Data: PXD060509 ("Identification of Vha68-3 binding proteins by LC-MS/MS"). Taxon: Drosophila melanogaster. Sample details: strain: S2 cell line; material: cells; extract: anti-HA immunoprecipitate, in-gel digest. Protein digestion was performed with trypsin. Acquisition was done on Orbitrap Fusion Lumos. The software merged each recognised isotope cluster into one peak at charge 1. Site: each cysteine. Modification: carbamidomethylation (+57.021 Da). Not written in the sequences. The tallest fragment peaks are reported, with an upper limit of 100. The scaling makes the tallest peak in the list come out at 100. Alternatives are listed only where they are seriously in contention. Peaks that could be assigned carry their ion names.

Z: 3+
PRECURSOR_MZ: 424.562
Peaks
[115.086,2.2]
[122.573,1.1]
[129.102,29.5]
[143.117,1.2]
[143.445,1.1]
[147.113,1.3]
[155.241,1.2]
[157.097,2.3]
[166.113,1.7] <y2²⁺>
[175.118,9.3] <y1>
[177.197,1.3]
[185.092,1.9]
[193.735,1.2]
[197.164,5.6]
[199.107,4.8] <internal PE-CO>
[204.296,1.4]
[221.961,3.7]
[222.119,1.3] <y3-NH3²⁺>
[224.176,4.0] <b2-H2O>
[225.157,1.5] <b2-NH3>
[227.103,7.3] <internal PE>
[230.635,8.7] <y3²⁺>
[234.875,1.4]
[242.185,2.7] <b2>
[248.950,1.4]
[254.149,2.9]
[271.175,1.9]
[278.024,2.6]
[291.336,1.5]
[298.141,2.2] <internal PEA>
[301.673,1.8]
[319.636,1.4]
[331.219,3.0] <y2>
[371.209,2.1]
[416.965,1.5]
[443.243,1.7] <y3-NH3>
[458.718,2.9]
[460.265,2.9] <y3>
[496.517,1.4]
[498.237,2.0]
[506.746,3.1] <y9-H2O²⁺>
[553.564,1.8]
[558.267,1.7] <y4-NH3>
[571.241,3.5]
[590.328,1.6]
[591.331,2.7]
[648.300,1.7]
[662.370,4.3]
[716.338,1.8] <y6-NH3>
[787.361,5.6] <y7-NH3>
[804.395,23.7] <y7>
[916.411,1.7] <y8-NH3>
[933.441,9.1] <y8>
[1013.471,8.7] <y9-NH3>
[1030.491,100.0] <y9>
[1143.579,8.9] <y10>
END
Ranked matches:
1. KLPEAGTDERR (confidence 0.99)
Formula: C52H90N18O19
Matched intensity: 69%
Bonds covered: 7 of 10
Order taken from the database: A5-D8